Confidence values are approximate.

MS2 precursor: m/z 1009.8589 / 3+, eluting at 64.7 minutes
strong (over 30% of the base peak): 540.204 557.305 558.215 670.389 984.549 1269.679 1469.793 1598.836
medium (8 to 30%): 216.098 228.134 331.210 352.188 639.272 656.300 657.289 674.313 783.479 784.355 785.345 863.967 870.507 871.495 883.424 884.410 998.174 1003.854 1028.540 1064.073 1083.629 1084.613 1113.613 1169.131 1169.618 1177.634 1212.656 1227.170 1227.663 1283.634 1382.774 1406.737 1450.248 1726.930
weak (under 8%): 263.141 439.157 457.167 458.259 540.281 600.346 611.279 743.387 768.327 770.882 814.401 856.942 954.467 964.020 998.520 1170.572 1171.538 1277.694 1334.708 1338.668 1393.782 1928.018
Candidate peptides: {"QSGSNTVQVAESIKESLGEVNSLLPEGVR": 0.99}
Modified residues: none
Elemental formula: C127H215N37O48
Calculated monoisotopic mass: 3026.5520 Da
Share of listed intensity explained: 81%
Backbone bonds with an ion: 23 of 28
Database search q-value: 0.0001
Protein match: RND transporter, hydrophobe/amphiphile efflux-1 (HAE1) family (MXAN_2967, Q1D847)
Protein's organism: Myxococcus xanthus
Observed mass: 3026.555 Da
Marked peaks:
  331.210 y3
  557.305 y5
  670.389 y6
  783.479 y7
  870.507 y8
  984.549 y9
  1083.629 y10
  1212.656 y11
  1269.679 y12
  1382.774 y13
  1469.793 y14
  1598.836 y15
  1726.930 y16
  863.967 y16^2+
  964.020 y18^2+
  1028.540 y19^2+
  1064.073 y20^2+
  1113.613 y21^2+
  1177.634 y22^2+
  1227.170 y23^2+
  1277.694 y24^2+
  1334.708 y25^2+
  1406.737 y27^2+
  1450.248 y28^2+
  216.098 b2
  674.313 b7
  540.281 y5-NH3
  1169.131 y22-NH3^2+
  457.167 b5-NH3
  558.215 b6-NH3
  656.300 b7-H2O
  657.289 b7-NH3
  784.355 b8-H2O
  785.345 b8-NH3
  883.424 b9-H2O
  884.410 b9-NH3
  954.467 b10-H2O
  1171.538 b12-NH3
  1283.634 b13-H2O
  770.882 b15-H2O^2+
  814.401 b16-H2O^2+
  1170.572 b23-H2O^2+
  1003.854 precursor-H2O^3+
  228.134 int VQ
  458.259 int ESIK
  1227.663 y23^2+ isotope

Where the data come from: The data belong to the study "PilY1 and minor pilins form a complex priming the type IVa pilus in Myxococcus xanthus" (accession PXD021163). Biological source: Myxococcus xanthus DK 1622. Cells lysed in 2% SLS at 95 °C, reduced (TCEP), alkylated (iodoacetamide), acetone precipitated, trypsin digested, C18 desalted; nanoLC C18 120 min gradient on Q Exactive Plus, data-dependent MS/MS, label-free quantification (iBAQ). Conditions of this sample: strain: DK1622 derivative. The enzyme used for digestion was trypsin.